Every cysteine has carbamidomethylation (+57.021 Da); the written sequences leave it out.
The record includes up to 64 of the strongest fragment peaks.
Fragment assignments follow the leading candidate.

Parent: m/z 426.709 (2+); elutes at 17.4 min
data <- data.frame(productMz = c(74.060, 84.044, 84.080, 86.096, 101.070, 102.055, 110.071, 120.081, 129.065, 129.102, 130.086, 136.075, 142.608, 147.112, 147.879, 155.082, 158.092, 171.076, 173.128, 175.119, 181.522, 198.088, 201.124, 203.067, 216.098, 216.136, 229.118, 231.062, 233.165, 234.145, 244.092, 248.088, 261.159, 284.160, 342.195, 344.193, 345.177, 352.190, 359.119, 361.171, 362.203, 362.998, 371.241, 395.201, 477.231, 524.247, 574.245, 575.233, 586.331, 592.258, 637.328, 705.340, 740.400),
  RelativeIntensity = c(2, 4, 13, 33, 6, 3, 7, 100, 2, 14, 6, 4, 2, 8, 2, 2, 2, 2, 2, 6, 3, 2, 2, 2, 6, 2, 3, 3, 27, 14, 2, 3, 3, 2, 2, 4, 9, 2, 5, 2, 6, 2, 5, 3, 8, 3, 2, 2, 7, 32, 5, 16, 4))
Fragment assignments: 120.08 imm(F), 86.10 imm(L/I), 592.26 y5, 233.17 a2, 705.34 y6, 129.10 y1-H2O, 234.15 y2, 84.08 imm(K-NH3), 345.18 y3-NH3, 477.23 y4, 147.11 y1, 216.10 internal-QS, 362.20 y3, 130.09 y1-NH3, 101.07 imm(Q), 359.12 internal-DDQ, 84.04 imm(Q-NH3), 344.19 y3-H2O, 231.06 internal-DD, 261.16 b2, 229.12 internal-LD, 201.12 internal-LD-CO, 575.23 y5-NH3, 198.09 internal-QS-H2O, 244.09 internal-DQ, 203.07 internal-DD-CO, 574.25 y5-H2O, 216.14 y2-H2O
Leading candidate: FLDDQSK
Posterior probability: 99%
Modifications: none
Molecular formula: C37H57N9O14
Intensity explained: 81%
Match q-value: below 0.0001
Precursor neutral mass: 851.403 Da
Order not fixed by the main ion series: none

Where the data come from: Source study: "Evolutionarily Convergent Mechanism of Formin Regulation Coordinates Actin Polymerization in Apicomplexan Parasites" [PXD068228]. Material from Toxoplasma gondii ME49 was analysed. Experimental condition: strain: ME49; extract: in-gel tryptic digest. Proteins were digested with trypsin. Measured on Orbitrap Eclipse.